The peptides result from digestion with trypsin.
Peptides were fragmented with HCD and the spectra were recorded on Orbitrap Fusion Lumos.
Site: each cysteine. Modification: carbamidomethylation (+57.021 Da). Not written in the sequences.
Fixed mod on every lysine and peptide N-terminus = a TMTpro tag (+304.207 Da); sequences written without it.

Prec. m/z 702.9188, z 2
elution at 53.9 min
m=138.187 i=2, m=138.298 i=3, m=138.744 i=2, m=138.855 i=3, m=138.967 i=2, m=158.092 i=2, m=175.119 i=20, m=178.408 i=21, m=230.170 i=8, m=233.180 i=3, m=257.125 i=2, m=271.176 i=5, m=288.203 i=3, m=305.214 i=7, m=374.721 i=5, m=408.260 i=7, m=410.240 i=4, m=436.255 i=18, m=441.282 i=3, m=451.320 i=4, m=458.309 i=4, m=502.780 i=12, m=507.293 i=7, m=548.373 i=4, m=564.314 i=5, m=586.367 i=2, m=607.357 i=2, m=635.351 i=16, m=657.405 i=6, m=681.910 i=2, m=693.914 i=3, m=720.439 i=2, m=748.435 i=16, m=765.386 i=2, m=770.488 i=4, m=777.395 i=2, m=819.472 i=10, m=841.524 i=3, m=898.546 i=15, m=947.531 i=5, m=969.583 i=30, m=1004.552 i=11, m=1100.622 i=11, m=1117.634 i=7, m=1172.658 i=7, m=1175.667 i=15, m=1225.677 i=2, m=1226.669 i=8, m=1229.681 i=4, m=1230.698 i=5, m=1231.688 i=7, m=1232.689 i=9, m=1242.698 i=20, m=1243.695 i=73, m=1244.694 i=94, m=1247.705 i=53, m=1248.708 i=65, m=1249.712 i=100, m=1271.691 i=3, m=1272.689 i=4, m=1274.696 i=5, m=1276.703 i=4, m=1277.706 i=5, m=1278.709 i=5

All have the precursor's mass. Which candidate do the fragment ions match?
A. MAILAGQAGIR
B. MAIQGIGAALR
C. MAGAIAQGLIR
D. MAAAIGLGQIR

C, namely MAGAIAQGLIR.

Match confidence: 99%
Annotated peaks:
- 969.58: y10
- 175.12: y1
- 436.26: b1
- 748.44: b5
- 635.35: b4
- 898.55: y9
- 1004.55: b8
- 819.47: b6
- 1117.63: b9
- 507.29: b2
- 408.26: a1
- 305.21: whole tag
- 657.41: y6
- 271.18: y2-NH3
- 947.53: b7
- 564.31: b3
- 458.31: y4
- 770.49: y7
- 841.52: y8
- 288.20: y2
- 441.28: y4-NH3
- 693.91: prec-H2O²⁺
- 257.13: int. AQG
- 586.37: y5
- 720.44: a5
- 607.36: a4
- 158.09: y1-NH3